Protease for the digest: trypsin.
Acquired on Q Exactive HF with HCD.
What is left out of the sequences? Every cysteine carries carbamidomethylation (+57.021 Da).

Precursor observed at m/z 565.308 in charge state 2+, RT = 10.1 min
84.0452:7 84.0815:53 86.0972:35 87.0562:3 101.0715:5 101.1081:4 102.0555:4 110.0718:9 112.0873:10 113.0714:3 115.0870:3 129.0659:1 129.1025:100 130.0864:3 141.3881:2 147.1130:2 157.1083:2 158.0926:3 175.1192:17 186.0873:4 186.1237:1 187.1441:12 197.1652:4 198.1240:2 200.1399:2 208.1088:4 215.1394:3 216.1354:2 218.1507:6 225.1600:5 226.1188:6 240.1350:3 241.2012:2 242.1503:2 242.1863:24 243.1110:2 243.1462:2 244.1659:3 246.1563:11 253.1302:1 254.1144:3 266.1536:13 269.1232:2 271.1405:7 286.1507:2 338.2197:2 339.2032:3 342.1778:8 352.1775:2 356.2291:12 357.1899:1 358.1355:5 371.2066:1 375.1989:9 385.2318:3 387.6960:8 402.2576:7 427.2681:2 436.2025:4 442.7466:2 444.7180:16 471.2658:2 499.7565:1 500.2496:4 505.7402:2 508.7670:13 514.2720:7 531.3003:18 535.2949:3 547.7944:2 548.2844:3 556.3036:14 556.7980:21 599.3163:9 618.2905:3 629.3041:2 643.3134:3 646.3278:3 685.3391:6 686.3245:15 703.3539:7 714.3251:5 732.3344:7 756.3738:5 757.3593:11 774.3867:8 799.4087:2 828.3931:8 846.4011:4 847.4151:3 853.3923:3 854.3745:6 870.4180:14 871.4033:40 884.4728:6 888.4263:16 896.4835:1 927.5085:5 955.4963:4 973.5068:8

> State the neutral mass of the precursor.
1128.601 Da, i.e. (m/z − 1.00728) × 2.

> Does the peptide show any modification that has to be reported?
Modifications to report: none.

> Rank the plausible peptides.
LKNAGDERAR 99%

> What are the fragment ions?
* 84.0452 = imm. E-H2O
* 84.0815 = imm. K-NH3
* 86.0972 = imm. L/I
* 87.0562 = imm. N
* 101.0715 = internal AG-CO
* 101.1081 = imm. K
* 102.0555 = imm. E
* 112.0873 = imm. R-NH3
* 129.0659 = internal AG
* 157.1083 = y1-H2O
* 158.0926 = y1-NH3
* 175.1192 = y1
* 186.0873 = internal NA
* 225.1600 = b2-NH3
* 242.1863 = b2
* 243.1110 = internal NAG
* 243.1462 = internal KN
* 246.1563 = y2
* 286.1507 = internal ER
* 338.2197 = b3-H2O
* 339.2032 = b3-NH3
* 352.1775 = y6^2
* 356.2291 = b3
* 357.1899 = internal ERA
* 358.1355 = internal NAGD
* 371.2066 = internal KNAG
* 385.2318 = y3-NH3
* 387.6960 = y7^2
* 402.2576 = y3
* 427.2681 = b4
* 436.2025 = y8-NH3^2
* 444.7180 = y8^2
* 499.7565 = y9-H2O^2
* 500.2496 = y9-NH3^2
* 508.7670 = y9^2
* 514.2720 = y4-NH3
* 531.3003 = y4
* 556.3036 = p-H2O^2
* 556.7980 = p-NH3^2
* 599.3163 = b6
* 629.3041 = y5-NH3
* 646.3278 = y5
* 685.3391 = y6-H2O
* 686.3245 = y6-NH3
* 703.3539 = y6
* 756.3738 = y7-H2O
* 757.3593 = y7-NH3
* 774.3867 = y7
* 870.4180 = y8-H2O
* 871.4033 = y8-NH3
* 888.4263 = y8
* 955.4963 = b9